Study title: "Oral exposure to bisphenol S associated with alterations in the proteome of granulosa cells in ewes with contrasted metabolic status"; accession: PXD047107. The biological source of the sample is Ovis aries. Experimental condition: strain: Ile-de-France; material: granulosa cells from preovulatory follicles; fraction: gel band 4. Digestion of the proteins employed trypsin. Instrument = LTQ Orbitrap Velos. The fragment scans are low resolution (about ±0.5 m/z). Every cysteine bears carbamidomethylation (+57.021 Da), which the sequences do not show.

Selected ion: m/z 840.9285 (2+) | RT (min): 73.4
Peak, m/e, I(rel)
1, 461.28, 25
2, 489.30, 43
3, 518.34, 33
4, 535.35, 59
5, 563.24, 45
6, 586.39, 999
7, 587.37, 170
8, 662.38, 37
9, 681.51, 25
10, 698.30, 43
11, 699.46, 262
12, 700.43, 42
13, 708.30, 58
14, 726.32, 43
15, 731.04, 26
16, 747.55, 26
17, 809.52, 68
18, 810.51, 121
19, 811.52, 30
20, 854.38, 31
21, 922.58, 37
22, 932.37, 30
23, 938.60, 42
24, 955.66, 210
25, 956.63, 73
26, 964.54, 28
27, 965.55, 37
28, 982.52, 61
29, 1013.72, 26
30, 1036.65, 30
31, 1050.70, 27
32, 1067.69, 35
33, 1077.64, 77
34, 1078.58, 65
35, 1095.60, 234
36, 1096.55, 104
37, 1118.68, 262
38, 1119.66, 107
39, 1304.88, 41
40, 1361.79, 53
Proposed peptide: YGVGWYQQLPGSGLR
Estimated confidence: near certain
Other possibilities: none found
Modifications: none | Elemental formula: C78H113N21O21 | Theoretical neutral mass: 1679.8420 Da | Matched intensity: 90% | Backbone bonds with an ion: 9 of 14 | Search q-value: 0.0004 | Observed mass: 1679.842 Da | Stretches of unproven order: Y1-G2, G11-R15
Assignments: [(489.30, "y5"), (586.39, "y6"), (699.46, "y7"), (955.66, "y9"), (1118.68, "y10"), (1304.88, "y11"), (1361.79, "y12"), (731.04, "y13++"), (563.24, "b5"), (726.32, "b6"), (854.38, "b7"), (982.52, "b8"), (1095.60, "b9"), (809.52, "y8-H2O"), (810.51, "y8-NH3"), (938.60, "y9-NH3"), (708.30, "b6-H2O"), (964.54, "b8-H2O"), (965.55, "b8-NH3"), (1077.64, "b9-H2O"), (535.35, "a5"), (698.30, "a6"), (1067.69, "a9"), (587.37, "y6 13C"), (700.43, "y7 13C"), (811.52, "y8-NH3 13C"), (956.63, "y9 13C"), (1096.55, "b9 13C"), (1119.66, "y10 13C")]